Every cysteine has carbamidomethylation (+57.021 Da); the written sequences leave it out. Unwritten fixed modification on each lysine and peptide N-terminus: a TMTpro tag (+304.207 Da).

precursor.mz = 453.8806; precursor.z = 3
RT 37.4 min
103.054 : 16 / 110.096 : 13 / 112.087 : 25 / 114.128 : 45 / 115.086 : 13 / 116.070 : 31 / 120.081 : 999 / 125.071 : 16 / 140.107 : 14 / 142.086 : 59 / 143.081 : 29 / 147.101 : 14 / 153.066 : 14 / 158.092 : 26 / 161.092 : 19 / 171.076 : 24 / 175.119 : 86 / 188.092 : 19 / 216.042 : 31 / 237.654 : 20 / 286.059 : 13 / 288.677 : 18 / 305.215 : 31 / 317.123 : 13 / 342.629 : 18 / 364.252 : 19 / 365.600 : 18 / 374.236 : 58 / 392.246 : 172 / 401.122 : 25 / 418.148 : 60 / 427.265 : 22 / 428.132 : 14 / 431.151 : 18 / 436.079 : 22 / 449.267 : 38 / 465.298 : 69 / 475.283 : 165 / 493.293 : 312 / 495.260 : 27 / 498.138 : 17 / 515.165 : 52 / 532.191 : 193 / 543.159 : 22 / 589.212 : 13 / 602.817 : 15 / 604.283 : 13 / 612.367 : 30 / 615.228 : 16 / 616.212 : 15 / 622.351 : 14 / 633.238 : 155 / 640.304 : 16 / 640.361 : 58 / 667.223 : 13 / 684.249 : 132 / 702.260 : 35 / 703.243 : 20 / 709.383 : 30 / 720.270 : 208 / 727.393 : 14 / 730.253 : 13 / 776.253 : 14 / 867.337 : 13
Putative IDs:
1. STFSTNY(ph)R	secure
Formula: C50[13C]7H88N13[15N]2O21P
Calculated mass: 1358.6192 Da
Matched intensity: 77%
Bonds covered: 7 of 7
From protein: Keratin, type I cytoskeletal 18 (KRT18, P05783)
Residues: 7-14
Protein's organism: Homo sapiens
Precursor neutral mass: 1358.620 Da
Residues whose order the peaks leave open: none
Explained peaks: y1+ +R = 175.12, y2+ +Y(ph) = 418.15, y3+ +N = 532.19, y4+ +T = 633.24, y4++ = 317.12, y5+ +S = 720.27, y6+ +F = 867.34, b1+ +S = 392.25, b2+ +T = 493.29, b3+ +F = 640.36, b4+ +S = 727.39, y1-NH3+ = 158.09, y2-NH3+ = 401.12, y3-NH3+ = 515.17, y4-H2O+ = 615.23, y4-NH3+ = 616.21, y5-H2O+ = 702.26, y5-NH3+ = 703.24, b2-H2O+ = 475.28, b3-H2O+ = 622.35, b4-H2O+ = 709.38, a1+ = 364.25, a2+ = 465.30, a3+ = 612.37, immonium R-NH3 = 112.09, immonium F = 120.08, immonium Y(ph) = 216.04, tag ion = 305.22

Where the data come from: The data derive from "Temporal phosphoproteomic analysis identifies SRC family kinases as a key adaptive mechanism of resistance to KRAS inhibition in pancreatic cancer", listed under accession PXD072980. Taxon: Homo sapiens. Conditions of this sample: strain: Panc 04.03; material: pancreatic cancer cells. Protease for the digest: trypsin. The mass spectrometer used was Orbitrap Exploris 480, with HCD as the fragmentation method.